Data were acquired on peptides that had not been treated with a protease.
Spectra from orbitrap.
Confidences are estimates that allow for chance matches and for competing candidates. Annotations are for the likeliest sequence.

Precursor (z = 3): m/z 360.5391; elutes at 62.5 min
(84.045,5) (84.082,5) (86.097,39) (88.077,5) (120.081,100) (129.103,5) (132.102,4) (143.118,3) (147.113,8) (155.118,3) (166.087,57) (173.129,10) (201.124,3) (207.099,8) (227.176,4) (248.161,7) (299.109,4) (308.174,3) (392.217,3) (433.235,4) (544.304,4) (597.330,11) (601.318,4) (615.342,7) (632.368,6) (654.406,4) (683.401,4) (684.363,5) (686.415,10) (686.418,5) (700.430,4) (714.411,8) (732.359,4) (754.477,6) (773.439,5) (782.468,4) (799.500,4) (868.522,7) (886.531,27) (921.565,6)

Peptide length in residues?
9 residues.

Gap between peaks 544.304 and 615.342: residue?
Measured gap 71.038 versus residue mass 71.037: a match to alanine (A).

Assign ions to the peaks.
166.087 = y1 | 544.304 = b4 | 615.342 = b5 | 308.174 = b5++ | 714.411 = b6 | 597.330 = b5-H2O | 392.217 = b7-H2O++ | 686.415 = a6 | 173.129 = int(SL-CO) | 201.124 = int(SL) | 84.045 = imm(Q-NH3) | 84.082 = imm(K-NH3) | 86.097 = imm(L/I) | 120.081 = imm(F)

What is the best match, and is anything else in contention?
{"MRQKAVSLF": "99%"}

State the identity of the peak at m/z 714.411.
You are looking at b6 at m/z 714.411, which corresponds to the first 6 residues (MRQKAV), charge 1+.